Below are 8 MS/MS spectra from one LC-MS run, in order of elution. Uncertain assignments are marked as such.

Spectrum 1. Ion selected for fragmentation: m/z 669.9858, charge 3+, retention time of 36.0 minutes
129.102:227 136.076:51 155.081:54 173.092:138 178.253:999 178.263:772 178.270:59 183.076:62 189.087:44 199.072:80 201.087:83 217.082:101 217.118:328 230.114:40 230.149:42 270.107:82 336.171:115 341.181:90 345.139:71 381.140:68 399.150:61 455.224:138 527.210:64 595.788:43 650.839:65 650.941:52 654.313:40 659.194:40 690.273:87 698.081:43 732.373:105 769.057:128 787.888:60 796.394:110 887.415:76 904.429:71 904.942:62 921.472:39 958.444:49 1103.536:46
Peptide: EASEQYLTKASEPDKNPT (prob. 0.90)
Mods: none
Molecular formula: C85H134N22O34
Explained intensity: 42%
Species: Homo sapiens
Assignments: {"217.118": "y2", "336.171": "y6^2", "887.415": "y8", "958.444": "y9", "650.839": "y12^2", "732.373": "y13^2", "796.394": "y14^2", "904.429": "y16^2", "201.087": "b2", "654.313": "y6-NH3", "787.888": "y14-NH3^2", "183.076": "b2-H2O", "270.107": "b3-H2O", "399.150": "b4-H2O", "527.210": "b5-H2O", "690.273": "b6-H2O", "1103.536": "b10-H2O", "595.788": "b11-H2O^2", "173.092": "a2", "341.181": "int(PDK)", "345.139": "int(SEQ)", "455.224": "int(PDKN)", "136.076": "immonium Y"}

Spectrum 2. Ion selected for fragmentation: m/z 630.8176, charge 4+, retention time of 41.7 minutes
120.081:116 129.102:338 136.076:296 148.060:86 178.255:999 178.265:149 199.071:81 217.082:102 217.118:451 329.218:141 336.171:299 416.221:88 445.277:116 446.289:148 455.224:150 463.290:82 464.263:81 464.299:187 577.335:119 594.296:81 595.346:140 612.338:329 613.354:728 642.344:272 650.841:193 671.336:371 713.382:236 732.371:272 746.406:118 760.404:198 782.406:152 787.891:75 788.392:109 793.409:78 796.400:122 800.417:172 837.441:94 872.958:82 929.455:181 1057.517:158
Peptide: KSLPSEASEQYLTKASEPDKNPT (prob. 0.90)
Mods: none
Molecular formula: C108H174N28O41
Explained intensity: 48%
Species: Homo sapiens
Assignments: {"217.118": "y2", "671.336": "y6", "336.171": "y6^2", "594.296": "y11^2", "650.841": "y12^2", "732.371": "y13^2", "796.400": "y14^2", "329.218": "b3", "642.344": "b6", "713.382": "b7", "800.417": "b8", "929.455": "b9", "1057.517": "b10", "787.891": "y14-NH3^2", "782.406": "b8-H2O", "199.071": "int(SE-H2O)", "217.082": "int(SE)", "455.224": "int(PDKN)", "136.076": "immonium Y", "788.392": "y14-NH3^2+i"}

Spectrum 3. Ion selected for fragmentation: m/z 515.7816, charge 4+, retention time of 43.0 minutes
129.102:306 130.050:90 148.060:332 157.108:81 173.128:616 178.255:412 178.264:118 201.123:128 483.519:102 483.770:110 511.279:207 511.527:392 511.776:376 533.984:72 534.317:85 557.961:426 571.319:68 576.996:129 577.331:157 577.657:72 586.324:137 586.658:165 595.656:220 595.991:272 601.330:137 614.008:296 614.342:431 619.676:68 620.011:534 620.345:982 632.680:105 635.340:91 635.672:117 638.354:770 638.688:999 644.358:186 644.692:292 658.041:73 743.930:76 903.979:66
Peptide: RPPGFSPFRSSRIGEIKE (prob. 0.70)
Assignments: {"148.060": "y1", "903.979": "y16^2", "635.340": "y17^3", "557.961": "b15^3", "595.656": "b16^3", "638.354": "b17^3", "130.050": "y1-H2O", "511.279": "parent-H2O^4", "511.527": "parent-NH3^4", "511.776": "parent-NH3^4+i", "595.991": "b16^3+i", "635.672": "y17^3+i", "638.688": "b17^3+i"}

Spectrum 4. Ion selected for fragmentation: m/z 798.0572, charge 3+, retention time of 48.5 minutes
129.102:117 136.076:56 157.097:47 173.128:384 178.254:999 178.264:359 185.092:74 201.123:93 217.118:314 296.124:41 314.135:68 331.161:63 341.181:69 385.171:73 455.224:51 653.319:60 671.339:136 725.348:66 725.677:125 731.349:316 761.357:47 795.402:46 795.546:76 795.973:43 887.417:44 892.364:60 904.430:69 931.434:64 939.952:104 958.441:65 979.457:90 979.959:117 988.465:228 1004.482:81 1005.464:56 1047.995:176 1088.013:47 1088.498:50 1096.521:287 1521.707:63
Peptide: SLPSEASEQYLTKASEPDKNPT (prob. 0.90)
Mods: none
Molecular formula: C102H162N26O40
Explained intensity: 49%
Species: Homo sapiens
Assignments: {"217.118": "y2", "331.161": "y3", "671.339": "y6", "887.417": "y8", "958.441": "y9", "904.430": "y16^2", "939.952": "y17^2", "1004.482": "y18^2", "1047.995": "y19^2", "1096.521": "y20^2", "731.349": "y20^3", "201.123": "b2", "314.135": "y3-NH3", "653.319": "y6-H2O", "931.434": "y17-NH3^2", "1088.013": "y20-NH3^2", "173.128": "a2", "341.181": "int(PDK)", "385.171": "int(PSEA)", "455.224": "int(PDKN)", "136.076": "immonium Y"}

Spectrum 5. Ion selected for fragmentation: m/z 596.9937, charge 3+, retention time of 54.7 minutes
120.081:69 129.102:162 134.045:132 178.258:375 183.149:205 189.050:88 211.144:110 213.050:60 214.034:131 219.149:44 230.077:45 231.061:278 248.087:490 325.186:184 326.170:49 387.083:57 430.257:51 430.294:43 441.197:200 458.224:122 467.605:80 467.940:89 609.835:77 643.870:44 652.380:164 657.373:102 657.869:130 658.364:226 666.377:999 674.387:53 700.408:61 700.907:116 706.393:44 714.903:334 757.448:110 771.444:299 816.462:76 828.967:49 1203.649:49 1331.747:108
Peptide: KNKTWKFVEGLPIND (prob. 0.90)
Mods: none
Molecular formula: C83H129N21O23
Explained intensity: 68%
Species: Homo sapiens
Assignments: {"134.045": "y1", "248.087": "y2", "458.224": "y4", "658.364": "b5", "609.835": "b10^2", "1331.747": "b11", "666.377": "b11^2", "714.903": "b12^2", "771.444": "b13^2", "230.077": "y2-H2O", "231.061": "y2-NH3", "441.197": "y4-NH3", "657.373": "b11-H2O^2", "657.869": "b11-NH3^2", "706.393": "b12-NH3^2", "183.149": "int(LP-CO)", "211.144": "int(LP)", "325.186": "int(PIN)", "120.081": "immonium F"}

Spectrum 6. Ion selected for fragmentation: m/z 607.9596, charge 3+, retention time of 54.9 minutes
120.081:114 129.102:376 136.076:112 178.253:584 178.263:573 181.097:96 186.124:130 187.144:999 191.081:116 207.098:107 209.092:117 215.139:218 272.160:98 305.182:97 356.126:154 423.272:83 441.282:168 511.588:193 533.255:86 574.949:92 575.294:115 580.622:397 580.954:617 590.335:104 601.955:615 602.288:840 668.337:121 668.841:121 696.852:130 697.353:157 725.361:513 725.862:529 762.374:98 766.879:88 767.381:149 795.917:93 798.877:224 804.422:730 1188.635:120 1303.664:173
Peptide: QPM(ox)GGWEMIRKIGDTS (prob. 0.90)
Mods: oxidation on M3
Molecular formula: C77H124N22O25S2
Explained intensity: 38%
Species: Homo sapiens
Assignments: {"207.098": "y2", "575.294": "y10^2", "668.337": "y11^2", "696.852": "y12^2", "725.361": "y13^2", "798.877": "y14^2", "766.879": "y14-CH4SO^2", "209.092": "b2-NH3", "356.126": "b3-NH3", "601.955": "parent-H2O^3", "602.288": "parent-NH3^3", "668.841": "y11^2+i", "697.353": "y12^2+i", "725.862": "y13^2+i", "767.381": "y14-CH4SO^2+i"}

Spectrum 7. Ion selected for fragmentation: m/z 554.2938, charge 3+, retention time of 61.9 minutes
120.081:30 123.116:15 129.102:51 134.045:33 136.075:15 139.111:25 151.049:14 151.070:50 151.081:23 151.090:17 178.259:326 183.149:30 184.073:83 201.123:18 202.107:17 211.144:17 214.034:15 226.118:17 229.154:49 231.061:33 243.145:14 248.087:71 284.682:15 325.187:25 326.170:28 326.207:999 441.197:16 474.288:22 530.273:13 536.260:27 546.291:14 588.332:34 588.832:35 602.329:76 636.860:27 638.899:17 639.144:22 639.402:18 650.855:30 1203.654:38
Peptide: NKTWKFVEGLPIND (prob. 0.90)
Mods: none
Molecular formula: C77H117N19O22
Explained intensity: 15%
Species: Homo sapiens
Assignments: {"134.045": "y1", "248.087": "y2", "243.145": "b2", "530.273": "b4", "1203.654": "b10", "602.329": "b10^2", "650.855": "b11^2", "231.061": "y2-NH3", "441.197": "y4-NH3", "226.118": "b2-NH3", "120.081": "immonium F"}

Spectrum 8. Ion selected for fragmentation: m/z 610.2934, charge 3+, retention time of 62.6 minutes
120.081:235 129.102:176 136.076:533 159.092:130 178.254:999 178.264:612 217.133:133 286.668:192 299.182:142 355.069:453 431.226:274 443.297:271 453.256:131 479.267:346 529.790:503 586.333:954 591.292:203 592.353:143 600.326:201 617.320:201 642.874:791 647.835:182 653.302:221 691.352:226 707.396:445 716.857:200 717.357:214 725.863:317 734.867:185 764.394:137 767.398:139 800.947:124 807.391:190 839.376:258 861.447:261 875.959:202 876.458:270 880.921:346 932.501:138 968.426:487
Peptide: GRFYEWEPFAEVKGN (prob. 0.90)
Mods: none
Molecular formula: C86H117N21O24
Explained intensity: 23%
Species: Homo sapiens
Assignments: {"617.320": "y6", "764.394": "y7", "861.447": "y8", "431.226": "y8^2", "653.302": "b5", "839.376": "b6", "968.426": "b7", "120.081": "immonium F", "136.076": "immonium Y", "159.092": "immonium W"}

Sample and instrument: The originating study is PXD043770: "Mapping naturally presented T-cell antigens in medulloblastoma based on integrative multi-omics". Organism(s): Homo sapiens. The sample: material: brain tumor tissue; clinical group: medulloblastoma; extract: HLA class II immunoprecipitation (Tü39 and L243). No digest: the peptides were measured without adding a protease. Which instrument and fragmentation? Orbitrap Fusion Lumos and HCD.